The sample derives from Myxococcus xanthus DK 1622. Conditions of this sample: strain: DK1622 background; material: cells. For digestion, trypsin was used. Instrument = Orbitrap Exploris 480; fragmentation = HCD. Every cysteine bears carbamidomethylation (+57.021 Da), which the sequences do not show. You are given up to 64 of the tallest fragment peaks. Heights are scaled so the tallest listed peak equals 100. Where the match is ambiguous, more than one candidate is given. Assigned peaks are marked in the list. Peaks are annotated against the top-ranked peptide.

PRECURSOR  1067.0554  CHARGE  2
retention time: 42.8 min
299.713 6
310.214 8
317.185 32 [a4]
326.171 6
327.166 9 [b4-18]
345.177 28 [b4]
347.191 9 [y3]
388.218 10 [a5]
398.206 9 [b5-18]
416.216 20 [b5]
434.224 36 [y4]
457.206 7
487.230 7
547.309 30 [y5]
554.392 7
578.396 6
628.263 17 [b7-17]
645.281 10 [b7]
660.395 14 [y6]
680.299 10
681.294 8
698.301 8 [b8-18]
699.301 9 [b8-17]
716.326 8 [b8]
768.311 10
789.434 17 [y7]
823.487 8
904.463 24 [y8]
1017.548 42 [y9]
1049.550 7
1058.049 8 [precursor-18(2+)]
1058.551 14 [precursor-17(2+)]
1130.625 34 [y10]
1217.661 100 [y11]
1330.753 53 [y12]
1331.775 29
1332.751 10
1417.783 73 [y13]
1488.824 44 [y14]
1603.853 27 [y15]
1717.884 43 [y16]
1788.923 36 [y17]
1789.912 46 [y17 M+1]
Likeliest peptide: STGVANDASLSLLDEILSEAK (very likely)
Calculated mass: 2132.0849 Da; Share of listed intensity explained: 86%; Source protein: Type VI secretion protein (MXAN_4808, Q1D304); Protein positions: 10-30